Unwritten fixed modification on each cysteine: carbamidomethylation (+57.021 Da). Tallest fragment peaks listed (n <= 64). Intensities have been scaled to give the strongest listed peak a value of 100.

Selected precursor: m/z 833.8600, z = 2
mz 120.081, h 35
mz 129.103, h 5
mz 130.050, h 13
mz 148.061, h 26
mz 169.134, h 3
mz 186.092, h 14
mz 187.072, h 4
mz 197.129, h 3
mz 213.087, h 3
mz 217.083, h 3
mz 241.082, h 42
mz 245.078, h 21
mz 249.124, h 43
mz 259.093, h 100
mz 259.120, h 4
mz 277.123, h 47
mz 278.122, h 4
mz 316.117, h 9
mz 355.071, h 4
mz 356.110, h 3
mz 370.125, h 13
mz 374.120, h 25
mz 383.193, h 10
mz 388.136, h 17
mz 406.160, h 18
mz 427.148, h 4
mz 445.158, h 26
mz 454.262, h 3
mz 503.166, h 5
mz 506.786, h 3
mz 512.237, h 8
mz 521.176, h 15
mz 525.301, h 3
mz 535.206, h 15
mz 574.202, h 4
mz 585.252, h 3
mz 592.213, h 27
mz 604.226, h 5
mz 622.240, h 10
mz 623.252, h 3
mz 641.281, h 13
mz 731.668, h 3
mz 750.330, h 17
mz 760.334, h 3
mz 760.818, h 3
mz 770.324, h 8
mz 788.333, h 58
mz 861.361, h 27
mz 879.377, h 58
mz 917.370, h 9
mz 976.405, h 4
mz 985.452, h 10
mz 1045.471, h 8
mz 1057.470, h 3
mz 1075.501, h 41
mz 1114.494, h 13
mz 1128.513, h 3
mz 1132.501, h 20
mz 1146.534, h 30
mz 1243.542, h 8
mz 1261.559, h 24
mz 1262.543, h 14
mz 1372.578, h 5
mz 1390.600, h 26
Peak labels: 120.081 [immonium F], 130.050 [y1-H2O], 148.061 [y1], 169.134 [internal PV-CO], 187.072 [internal AD], 197.129 [internal PV], 217.083 [internal ES], 245.078 [internal DE], 249.124 [a2], 259.093 [y2-H2O], 277.123 [b2], 316.117 [internal ADE], 356.110 [internal DEE-H2O], 374.120 [internal DEE], 383.193 [internal PVAD], 388.136 [y3-H2O], 406.160 [b3], 445.158 [internal ADEE], 503.166 [y4-H2O], 512.237 [internal PVADE], 521.176 [y4], 535.206 [b4], 574.202 [y5-H2O], 592.213 [y5], 604.226 [b5-H2O], 622.240 [b5], 641.281 [internal PVADEE], 750.330 [b6], 760.334 [b13(2+)], 770.324 [y7-H2O], 788.333 [y7], 861.361 [b7-H2O], 879.377 [b7], 917.370 [y8], 1045.471 [y9], 1057.470 [b9-H2O], 1075.501 [b9], 1114.494 [y10-H2O], 1128.513 [b10-H2O], 1132.501 [y10], 1146.534 [b10], 1243.542 [b11-H2O], 1261.559 [b11], 1372.578 [b12-H2O], 1390.600 [b12]
Proposed sequence: FEEESKEPVADEEE, 0.90
Monoisotopic mass: 1665.6894 Da
Precursor error: +9.6 ppm
Explained intensity: 86%
Protein match: Methylosome subunit pICln (CLNS1A, P54105)
Organism: Homo sapiens
Residues whose order the peaks leave open: F1-E2, P8-V9

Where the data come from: The sample material stems from Homo sapiens. Fragmentation mode: HCD.